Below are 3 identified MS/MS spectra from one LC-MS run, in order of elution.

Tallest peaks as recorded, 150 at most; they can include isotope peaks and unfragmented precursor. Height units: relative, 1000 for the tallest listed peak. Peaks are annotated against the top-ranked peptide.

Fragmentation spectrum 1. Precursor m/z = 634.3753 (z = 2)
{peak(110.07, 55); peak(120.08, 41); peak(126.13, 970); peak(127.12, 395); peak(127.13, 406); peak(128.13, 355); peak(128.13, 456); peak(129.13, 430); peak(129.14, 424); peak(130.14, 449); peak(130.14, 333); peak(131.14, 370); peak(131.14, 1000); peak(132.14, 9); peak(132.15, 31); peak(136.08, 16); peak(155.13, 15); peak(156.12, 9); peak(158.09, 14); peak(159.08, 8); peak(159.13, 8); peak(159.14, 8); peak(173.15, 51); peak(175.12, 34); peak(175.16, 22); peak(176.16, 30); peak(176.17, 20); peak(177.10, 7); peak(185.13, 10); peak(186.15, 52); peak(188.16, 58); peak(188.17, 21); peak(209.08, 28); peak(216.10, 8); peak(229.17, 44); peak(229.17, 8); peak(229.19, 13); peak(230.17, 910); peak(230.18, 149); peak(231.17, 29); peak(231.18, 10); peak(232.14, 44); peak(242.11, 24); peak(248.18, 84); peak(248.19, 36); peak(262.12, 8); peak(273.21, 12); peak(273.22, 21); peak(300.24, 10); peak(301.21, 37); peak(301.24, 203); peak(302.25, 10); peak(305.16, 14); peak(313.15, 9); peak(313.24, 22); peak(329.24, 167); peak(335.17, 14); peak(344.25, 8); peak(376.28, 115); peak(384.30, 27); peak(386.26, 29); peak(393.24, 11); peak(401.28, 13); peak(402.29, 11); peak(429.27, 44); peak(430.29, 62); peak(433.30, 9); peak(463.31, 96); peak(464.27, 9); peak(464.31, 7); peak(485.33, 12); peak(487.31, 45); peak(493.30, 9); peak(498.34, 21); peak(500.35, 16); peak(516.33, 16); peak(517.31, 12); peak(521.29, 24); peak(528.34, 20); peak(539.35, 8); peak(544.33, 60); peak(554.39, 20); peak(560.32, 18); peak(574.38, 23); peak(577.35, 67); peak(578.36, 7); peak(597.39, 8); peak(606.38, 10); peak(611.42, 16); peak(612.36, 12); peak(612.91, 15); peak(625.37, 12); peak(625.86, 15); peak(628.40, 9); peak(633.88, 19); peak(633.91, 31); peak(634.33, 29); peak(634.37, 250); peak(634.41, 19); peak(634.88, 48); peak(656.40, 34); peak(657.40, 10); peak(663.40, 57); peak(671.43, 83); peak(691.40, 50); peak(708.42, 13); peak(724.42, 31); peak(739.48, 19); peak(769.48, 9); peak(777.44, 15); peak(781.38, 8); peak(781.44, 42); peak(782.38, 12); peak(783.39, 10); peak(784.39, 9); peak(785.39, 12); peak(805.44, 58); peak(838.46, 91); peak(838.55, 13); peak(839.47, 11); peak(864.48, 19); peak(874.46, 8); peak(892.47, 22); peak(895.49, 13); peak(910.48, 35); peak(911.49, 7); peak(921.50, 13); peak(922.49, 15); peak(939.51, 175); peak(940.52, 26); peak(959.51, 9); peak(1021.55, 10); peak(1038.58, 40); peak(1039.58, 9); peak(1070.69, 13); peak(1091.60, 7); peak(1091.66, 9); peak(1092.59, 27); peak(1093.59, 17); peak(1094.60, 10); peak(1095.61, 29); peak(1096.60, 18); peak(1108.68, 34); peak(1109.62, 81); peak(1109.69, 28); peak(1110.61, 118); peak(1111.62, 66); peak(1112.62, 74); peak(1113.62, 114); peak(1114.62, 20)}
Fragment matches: 120.08: imm(F) | 126.13: tag reporter | 127.12: tag reporter | 127.13: tag reporter | 128.13: tag reporter | 128.13: tag reporter | 129.13: tag reporter | 129.14: tag reporter | 130.14: tag reporter | 130.14: tag reporter | 131.14: tag reporter | 131.14: tag reporter | 132.14: tag reporter isotope | 132.15: tag reporter isotope | 216.10: internal TGG | 230.17: tag ion | 231.17: tag ion isotope | 262.12: internal GGF | 301.24: a1 | 302.25: a1 isotope | 329.24: b1 | 376.28: y1 | 402.29: a2 | 430.29: b2 | 463.31: y2 | 464.31: y2 isotope | 487.31: b3 | 516.33: a4 | 544.33: b4 | 560.32: y3-NH3 | 577.35: y3 | 578.36: y3 isotope | 625.37: p-H2O^2+ | 625.86: p-NH3^2+ | 634.37: p^2+ | 634.88: p^2+ isotope | 663.40: a5 | 691.40: b5 | 724.42: y4 | 777.44: a6 | 781.44: y5 | 805.44: b6 | 838.46: y6 | 839.47: y6 isotope | 864.48: a7 | 874.46: b7-H2O | 892.47: b7 | 921.50: y7-H2O | 922.49: y7-NH3 | 939.51: y7 | 940.52: y7 isotope
What it could be: {"(+229.16)-VTGGFNSK(+229.16)": 0.99}
Molecular formula: C51[13C]8H96N12[15N]2O16
Mass error: +1.8 ppm
Explained intensity: 77%
Neutral mass: 1266.736 Da
Stretches of unproven order: none

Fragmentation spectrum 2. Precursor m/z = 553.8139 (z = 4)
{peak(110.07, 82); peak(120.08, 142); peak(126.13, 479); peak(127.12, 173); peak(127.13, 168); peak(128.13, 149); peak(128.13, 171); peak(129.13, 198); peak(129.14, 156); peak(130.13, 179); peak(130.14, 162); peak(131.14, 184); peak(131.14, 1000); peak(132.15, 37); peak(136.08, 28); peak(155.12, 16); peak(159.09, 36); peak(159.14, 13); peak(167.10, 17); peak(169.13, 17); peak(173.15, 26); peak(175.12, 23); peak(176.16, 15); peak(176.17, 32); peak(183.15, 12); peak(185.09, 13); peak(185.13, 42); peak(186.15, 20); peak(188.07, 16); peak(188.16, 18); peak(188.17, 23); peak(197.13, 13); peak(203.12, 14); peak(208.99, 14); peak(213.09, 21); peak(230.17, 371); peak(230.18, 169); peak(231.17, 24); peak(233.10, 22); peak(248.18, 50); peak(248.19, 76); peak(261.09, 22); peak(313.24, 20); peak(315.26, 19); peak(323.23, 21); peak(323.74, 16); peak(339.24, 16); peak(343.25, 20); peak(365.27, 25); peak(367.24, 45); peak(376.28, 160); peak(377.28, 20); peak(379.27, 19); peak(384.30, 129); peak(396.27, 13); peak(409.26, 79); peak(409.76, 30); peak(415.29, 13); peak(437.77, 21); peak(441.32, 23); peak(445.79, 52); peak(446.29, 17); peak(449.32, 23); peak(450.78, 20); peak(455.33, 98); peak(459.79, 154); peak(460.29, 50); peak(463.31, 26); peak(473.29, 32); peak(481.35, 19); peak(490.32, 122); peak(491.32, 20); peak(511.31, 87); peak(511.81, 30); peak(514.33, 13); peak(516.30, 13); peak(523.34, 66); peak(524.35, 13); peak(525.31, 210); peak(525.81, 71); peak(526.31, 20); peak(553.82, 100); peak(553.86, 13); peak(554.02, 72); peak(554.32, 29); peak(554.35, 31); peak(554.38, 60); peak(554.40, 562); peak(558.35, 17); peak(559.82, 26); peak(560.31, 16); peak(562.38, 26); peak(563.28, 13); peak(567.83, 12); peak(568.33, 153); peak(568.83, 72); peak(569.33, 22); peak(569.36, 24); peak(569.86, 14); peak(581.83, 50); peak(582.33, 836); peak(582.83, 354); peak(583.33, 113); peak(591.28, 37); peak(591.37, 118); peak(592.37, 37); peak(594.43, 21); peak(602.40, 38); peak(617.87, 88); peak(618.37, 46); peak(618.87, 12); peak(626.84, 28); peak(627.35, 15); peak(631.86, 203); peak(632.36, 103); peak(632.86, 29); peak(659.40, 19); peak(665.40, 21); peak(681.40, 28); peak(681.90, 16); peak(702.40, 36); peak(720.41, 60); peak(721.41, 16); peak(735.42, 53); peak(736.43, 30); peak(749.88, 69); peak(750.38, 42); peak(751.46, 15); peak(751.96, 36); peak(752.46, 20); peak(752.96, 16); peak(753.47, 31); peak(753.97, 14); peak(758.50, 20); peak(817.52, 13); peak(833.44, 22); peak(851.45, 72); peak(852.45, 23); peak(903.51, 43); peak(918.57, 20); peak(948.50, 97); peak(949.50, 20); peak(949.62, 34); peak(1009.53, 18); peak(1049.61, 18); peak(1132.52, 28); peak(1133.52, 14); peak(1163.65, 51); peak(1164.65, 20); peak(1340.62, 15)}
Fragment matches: 126.13: tag reporter | 127.12: tag reporter | 127.13: tag reporter | 128.13: tag reporter | 128.13: tag reporter | 129.13: tag reporter | 129.14: tag reporter | 130.13: tag reporter | 130.14: tag reporter | 131.14: tag reporter | 131.14: tag reporter | 132.15: tag reporter isotope | 230.17: tag ion | 231.17: tag ion isotope | 233.10: internal TM | 261.09: internal ME | 376.28: y1 | 377.28: y1 isotope | 409.26: b3^2+ | 409.76: b3^2+ isotope | 450.78: b4-H2O^2+ | 459.79: b4^2+ | 460.29: b4^2+ isotope | 473.29: y2-NH3 | 490.32: y2 | 491.32: y2 isotope | 516.30: b5-H2O^2+ | 525.31: b5^2+ | 525.81: b5^2+ isotope | 526.31: b5^2+ 2nd isotope | 582.33: b6^2+ | 582.83: b6^2+ isotope | 583.33: b6^2+ 2nd isotope | 591.37: y3 | 592.37: y3 isotope | 631.86: b7^2+ | 632.36: b7^2+ isotope | 632.86: b7^2+ 2nd isotope | 681.40: b8^2+ | 681.90: b8^2+ isotope | 702.40: y4-H2O | 720.41: y4 | 721.41: y4 isotope | 817.52: b3 | 833.44: y5-H2O | 851.45: y5 | 852.45: y5 isotope | 918.57: b4 | 1049.61: b5 | 1163.65: b6 | 1164.65: b6 isotope
What it could be: {"(+229.16)-K(+229.16)TETMNVVMETNK(+229.16)": 0.99}
Molecular formula: C86[13C]12H169N20[15N]3O29S2
Mass error: +2.4 ppm
Explained intensity: 62%
Neutral mass: 2211.226 Da
Stretches of unproven order: K1-E3

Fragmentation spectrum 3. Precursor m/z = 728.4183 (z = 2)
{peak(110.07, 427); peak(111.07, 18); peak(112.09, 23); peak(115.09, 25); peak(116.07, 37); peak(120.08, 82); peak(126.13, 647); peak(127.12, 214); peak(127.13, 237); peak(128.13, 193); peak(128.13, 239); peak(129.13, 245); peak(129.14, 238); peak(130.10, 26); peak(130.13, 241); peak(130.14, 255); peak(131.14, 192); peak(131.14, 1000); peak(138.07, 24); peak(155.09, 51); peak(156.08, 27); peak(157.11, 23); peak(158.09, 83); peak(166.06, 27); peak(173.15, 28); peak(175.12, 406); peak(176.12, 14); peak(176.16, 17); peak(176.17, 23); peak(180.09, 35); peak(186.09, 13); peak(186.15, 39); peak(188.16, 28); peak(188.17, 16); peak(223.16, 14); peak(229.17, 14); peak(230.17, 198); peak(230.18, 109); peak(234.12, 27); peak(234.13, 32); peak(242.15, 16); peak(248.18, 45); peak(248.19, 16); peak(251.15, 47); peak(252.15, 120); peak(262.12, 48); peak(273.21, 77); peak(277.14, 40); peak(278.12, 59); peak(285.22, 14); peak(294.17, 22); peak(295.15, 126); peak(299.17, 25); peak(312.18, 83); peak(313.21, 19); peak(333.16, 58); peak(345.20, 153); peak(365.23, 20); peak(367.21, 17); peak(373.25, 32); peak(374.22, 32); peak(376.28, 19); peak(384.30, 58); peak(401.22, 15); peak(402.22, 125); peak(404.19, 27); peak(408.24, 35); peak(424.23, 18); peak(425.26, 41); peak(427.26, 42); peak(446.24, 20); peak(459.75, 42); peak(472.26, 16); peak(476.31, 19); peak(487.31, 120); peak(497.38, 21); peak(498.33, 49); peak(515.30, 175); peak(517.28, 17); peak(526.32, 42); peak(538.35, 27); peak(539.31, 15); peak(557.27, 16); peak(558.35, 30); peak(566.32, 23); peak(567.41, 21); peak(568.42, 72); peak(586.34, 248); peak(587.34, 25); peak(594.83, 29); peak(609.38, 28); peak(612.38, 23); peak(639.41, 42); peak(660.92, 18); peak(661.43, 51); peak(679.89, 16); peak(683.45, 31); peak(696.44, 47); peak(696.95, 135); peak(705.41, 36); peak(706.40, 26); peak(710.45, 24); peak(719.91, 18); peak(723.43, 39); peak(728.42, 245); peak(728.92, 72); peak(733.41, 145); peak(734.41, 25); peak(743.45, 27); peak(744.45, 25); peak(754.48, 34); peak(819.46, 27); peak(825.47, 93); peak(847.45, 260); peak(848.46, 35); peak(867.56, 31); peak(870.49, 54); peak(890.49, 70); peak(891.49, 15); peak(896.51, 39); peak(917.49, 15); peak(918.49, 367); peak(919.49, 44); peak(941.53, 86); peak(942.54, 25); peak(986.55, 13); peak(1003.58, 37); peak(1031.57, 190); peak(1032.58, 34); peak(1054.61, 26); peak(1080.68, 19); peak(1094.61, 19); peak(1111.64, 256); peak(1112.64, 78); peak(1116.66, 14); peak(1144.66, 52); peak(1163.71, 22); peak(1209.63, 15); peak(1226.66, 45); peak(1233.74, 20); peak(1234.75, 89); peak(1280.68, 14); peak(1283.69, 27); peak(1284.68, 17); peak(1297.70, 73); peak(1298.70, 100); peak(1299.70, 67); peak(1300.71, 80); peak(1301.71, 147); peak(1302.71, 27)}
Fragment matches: 110.07: imm(H) | 111.07: imm(H) isotope | 112.09: imm(R-NH3) | 120.08: imm(F) | 126.13: tag reporter | 127.12: tag reporter | 127.13: tag reporter | 128.13: tag reporter | 128.13: tag reporter | 129.13: tag reporter | 129.14: tag reporter | 130.13: tag reporter | 130.14: tag reporter | 131.14: tag reporter | 131.14: tag reporter | 157.11: y1-H2O | 158.09: y1-NH3 | 175.12: y1 | 176.12: y1 isotope | 186.09: internal NA | 223.16: internal IH-CO | 230.17: tag ion | 234.12: internal FN-CO | 242.15: internal GLA | 251.15: internal IH | 262.12: internal FN | 294.17: y2-H2O | 295.15: y2-NH3 | 299.17: internal NAL | 312.18: y2 | 333.16: internal AFN | 345.20: b1 | 374.22: a2 | 402.22: b2 | 404.19: internal AFNA | 408.24: y3-NH3 | 425.26: y3 | 446.24: internal LAFN | 487.31: a3 | 515.30: b3 | 538.35: y4 | 558.35: a4 | 586.34: b4 | 587.34: b4 isotope | 609.38: y5 | 705.41: a5 | 706.40: y6-NH3 | 719.91: p-NH3^2+ | 723.43: y6 | 728.42: p^2+ | 728.92: p^2+ isotope | 733.41: b5 | 734.41: b5 isotope | 819.46: a6 | 847.45: b6 | 848.46: b6 isotope | 870.49: y7 | 890.49: a7 | 891.49: a7 isotope | 918.49: b7 | 919.49: b7 isotope | 941.53: y8 | 942.54: y8 isotope | 1003.58: a8 | 1031.57: b8 | 1032.58: b8 isotope | 1054.61: y9 | 1094.61: y10-NH3 | 1111.64: y10 | 1112.64: y10 isotope | 1116.66: a9 | 1144.66: b9
What it could be: {"(+229.16)-DGLAFNALIHR": 0.99}
Molecular formula: C63[13C]4H107N18[15N]O17
Mass error: +1.6 ppm
Explained intensity: 75%
Neutral mass: 1454.822 Da
Stretches of unproven order: none

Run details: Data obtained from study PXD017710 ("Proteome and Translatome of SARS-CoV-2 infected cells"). The biological material was derived from Homo sapiens. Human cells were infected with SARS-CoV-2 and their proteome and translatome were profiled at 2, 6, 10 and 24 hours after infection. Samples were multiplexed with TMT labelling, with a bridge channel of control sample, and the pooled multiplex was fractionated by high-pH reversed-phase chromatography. Sample conditions: run type: fraction series; material: cells; fraction: 6. The protease here was trypsin. Mass spectrometer Q Exactive HF, fragmentation HCD.